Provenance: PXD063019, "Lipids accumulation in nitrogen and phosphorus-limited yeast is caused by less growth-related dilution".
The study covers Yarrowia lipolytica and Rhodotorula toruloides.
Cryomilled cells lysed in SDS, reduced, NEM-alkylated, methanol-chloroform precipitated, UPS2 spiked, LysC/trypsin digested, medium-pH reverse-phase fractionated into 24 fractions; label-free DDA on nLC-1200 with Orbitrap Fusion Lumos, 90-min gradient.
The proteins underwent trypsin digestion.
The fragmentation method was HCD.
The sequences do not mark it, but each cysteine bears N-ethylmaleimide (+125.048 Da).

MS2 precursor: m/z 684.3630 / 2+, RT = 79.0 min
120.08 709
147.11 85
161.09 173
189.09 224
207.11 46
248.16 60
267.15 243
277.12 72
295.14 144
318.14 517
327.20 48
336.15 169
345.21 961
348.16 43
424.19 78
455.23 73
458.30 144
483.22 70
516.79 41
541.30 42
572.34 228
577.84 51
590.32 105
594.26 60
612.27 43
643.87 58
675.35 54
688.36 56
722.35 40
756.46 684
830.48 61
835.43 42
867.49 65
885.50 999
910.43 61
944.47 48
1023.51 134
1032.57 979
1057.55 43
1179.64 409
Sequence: TSFFQ[+0.9840]ALNIPTK (99%)
Mods: deamidation on Q5 | Precursor mass error: -1.3 ppm | Order not fixed by the main ion series: T1-S2, A6-L7
What each peak is:
120.08 709 imm(F)
147.11 85 y1
161.09 173 a2
189.09 224 b2
207.11 46 ?
248.16 60 y2
267.15 243 int. FF-CO
277.12 72 int. FQ[+0.9840]
295.14 144 int. FF
318.14 517 b3-H2O
327.20 48 y3-H2O
336.15 169 b3
345.21 961 y3
348.16 43 int. FQ[+0.9840]A
424.19 78 int. FFQ[+0.9840]
455.23 73 a4
458.30 144 y4
483.22 70 b4
516.79 41 y9^2
541.30 42 ?
572.34 228 y5
577.84 51 ?
590.32 105 y10^2
594.26 60 b5-H2O
612.27 43 b5
643.87 58 ?
675.35 54 ?
688.36 56 ?
722.35 40 ?
756.46 684 y7
830.48 61 ?
835.43 42 ?
867.49 65 y8-H2O
885.50 999 y8
910.43 61 b8
944.47 48 ?
1023.51 134 b9
1032.57 979 y9
1057.55 43 ?
1179.64 409 y10